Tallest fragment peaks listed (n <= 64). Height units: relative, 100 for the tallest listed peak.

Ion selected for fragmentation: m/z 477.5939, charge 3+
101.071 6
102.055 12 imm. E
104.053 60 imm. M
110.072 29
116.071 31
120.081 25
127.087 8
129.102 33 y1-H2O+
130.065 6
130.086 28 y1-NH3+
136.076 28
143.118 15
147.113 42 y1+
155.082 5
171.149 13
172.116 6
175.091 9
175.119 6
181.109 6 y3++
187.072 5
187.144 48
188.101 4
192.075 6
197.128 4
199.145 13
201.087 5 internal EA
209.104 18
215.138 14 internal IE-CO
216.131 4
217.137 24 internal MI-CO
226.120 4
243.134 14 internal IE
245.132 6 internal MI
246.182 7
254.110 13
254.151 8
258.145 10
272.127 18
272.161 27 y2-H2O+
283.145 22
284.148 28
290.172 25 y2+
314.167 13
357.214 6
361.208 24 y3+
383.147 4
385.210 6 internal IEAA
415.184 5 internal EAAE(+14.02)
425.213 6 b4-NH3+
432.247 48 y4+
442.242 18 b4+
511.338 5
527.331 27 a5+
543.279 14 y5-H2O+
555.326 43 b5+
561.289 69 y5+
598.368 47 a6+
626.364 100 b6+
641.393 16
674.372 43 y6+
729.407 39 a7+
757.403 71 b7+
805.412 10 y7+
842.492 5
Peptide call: DRIGLAMIEAAE(+14.02)K
Confidence: probable, 90%
Also possible: none
Formula: C61H107N17O20S
Calculated mass: 1429.7599 Da
Precursor error: -0.0 ppm
Explained intensity: 66%
Source protein: Cysteine synthase (cysK, P37887)
Taxon: Bacillus subtilis
Precursor neutral mass: 1429.760 Da

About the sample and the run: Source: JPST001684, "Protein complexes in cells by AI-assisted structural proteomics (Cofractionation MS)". The origin of the sample is Bacillus subtilis subsp. subtilis str. 168. Sample conditions: strain: 168. Proteins were subjected to digestion with trypsin. Acquired on Q Exactive.